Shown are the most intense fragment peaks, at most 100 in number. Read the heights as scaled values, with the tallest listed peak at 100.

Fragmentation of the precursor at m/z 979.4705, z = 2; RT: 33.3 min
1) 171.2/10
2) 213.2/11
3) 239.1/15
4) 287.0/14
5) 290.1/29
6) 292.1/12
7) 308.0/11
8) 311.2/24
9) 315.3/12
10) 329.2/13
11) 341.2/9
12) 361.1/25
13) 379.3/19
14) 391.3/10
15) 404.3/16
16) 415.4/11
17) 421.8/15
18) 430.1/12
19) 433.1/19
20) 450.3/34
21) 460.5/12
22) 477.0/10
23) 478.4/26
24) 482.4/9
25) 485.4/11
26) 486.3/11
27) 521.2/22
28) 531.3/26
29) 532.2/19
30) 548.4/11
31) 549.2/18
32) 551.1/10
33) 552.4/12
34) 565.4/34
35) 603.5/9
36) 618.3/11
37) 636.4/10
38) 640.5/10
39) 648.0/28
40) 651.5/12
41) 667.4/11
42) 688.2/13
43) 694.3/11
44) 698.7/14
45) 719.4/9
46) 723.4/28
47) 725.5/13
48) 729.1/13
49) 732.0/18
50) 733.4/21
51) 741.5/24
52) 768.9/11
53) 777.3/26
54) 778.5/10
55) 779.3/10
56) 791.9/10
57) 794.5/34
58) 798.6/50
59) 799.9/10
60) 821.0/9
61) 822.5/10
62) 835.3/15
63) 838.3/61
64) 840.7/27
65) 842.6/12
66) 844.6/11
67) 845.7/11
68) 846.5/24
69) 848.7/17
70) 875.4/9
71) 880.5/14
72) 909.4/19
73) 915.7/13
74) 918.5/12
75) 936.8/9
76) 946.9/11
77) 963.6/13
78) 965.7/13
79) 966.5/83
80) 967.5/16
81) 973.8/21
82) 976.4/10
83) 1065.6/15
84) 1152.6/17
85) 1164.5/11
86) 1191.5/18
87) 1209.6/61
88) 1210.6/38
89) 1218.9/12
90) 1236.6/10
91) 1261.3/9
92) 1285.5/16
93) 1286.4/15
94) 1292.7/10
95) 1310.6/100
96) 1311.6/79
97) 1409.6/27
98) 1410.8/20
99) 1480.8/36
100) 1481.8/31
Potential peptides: {"YGSAVAVTGSVGDASASTETK": "99%"}
Mods: none
Error: -0.6 ppm
Cleavages seen: 13 of 20
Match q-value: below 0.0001
Identified fragments: 379.3: b4 | 450.3: a5 | 478.4: y4 or b5 | 531.3: b6-H2O | 549.2: b6 | 565.4: y5 | 636.4: y6 | 723.4: y7 | 794.5: y8 | 875.4: b10-H2O | 909.4: y9 | 966.5: y10 | 967.5: y10 iso1 | 1065.6: y11 | 1152.6: y12 | 1164.5: b13 | 1209.6: y13 | 1210.6: y13 iso1 | 1310.6: y14 | 1311.6: y14 iso1 | 1480.8: y16 | 1481.8: y16 iso1

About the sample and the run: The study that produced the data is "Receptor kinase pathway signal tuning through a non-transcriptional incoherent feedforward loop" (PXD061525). The sample material stems from Arabidopsis thaliana. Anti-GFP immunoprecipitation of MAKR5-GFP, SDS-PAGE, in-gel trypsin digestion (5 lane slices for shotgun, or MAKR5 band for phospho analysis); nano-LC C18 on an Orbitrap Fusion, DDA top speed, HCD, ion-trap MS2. Sample conditions: treatment: CLE45 peptide; material: roots; dose: 20 nM; time: 3 h treatment; extract: anti-GFP immunoprecipitate, gel lane 15-250 kDa. Proteins were proteolysed with trypsin. Analysis was carried out on Orbitrap Fusion. The fragment scans are low resolution (about ±0.5 m/z).